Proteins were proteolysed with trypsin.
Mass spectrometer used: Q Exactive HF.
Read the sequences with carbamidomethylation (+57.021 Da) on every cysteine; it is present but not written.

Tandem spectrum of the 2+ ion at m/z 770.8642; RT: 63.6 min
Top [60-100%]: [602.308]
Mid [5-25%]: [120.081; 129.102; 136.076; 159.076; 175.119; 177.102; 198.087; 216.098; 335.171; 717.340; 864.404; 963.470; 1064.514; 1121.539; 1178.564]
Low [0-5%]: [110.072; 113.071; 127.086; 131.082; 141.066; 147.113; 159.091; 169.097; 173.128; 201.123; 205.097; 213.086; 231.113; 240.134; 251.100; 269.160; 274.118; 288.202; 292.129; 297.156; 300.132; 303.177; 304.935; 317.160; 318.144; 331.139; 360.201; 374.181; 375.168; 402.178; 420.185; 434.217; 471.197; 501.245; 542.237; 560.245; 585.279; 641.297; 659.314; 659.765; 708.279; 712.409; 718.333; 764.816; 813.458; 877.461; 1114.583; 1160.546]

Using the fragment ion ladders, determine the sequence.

The neutral mass is 1539.714 Da for the 2+ precursor at m/z 770.8642.

y series read C-terminus first; origin at water plus a proton (19.018):
y1 175.119: +156.101 = R
y2 303.177: +128.058 = Q
y3 434.217: +131.040 = M
y5 602.308: +168.091 = perhaps A + P (order unknown)
y6 717.340: +115.032 = D
y7 864.404: +147.064 = F
y8 963.470: +99.066 = V
y9 1064.514: +101.044 = T
y10 1121.539: +57.025 = G
y11 1178.564: +57.025 = G
Remainder from the last y ion to MH+: 362.16 = an unresolved gap

b ladder (N-terminus first), start = proton (1.007):
b2 159.076: +158.069 = perhaps A + S, or G + T (order unknown)
b3 216.098: +57.022 = G
b5 420.185: +204.087 = perhaps F + G (order unknown)

From b 216.098, y 1178.564 and the neutral mass: 147.07 = F

What the steps support is (158.069 Da)GFGGTVFD(168.091 Da)MQR; they leave the rest open.

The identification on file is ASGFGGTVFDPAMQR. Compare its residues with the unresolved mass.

AS weighs 158.069, for the gap of 158.069.
PA weighs 168.090, for the gap of 168.091.
Calculated mass 1539.714 Da; observed 1539.714 Da.

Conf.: high, 99%
Explained peaks: 120.081 = Imm-F; 131.082 = a2; 141.066 = b2-H2O; 159.076 = b2; 169.097 = PA internal; 173.128 = TV-CO internal; 175.119 = y1; 177.102 = GF-CO internal; 198.087 = b3-H2O; 201.123 = TV internal; 205.097 = GF internal; 213.086 = DP internal; 216.098 = b3; 274.118 = SGF-H2O internal; 292.129 = SGF internal; 303.177 = y2; 402.178 = b5-H2O; 420.185 = b5; 434.217 = y3; 560.245 = b7-H2O; 585.279 = y5-NH3; 602.308 = y5; 659.314 = b8-H2O; 717.340 = y6; 864.404 = y7; 963.470 = y8; 1064.514 = y9; 1121.539 = y10; 1160.546 = y11-H2O; 1178.564 = y11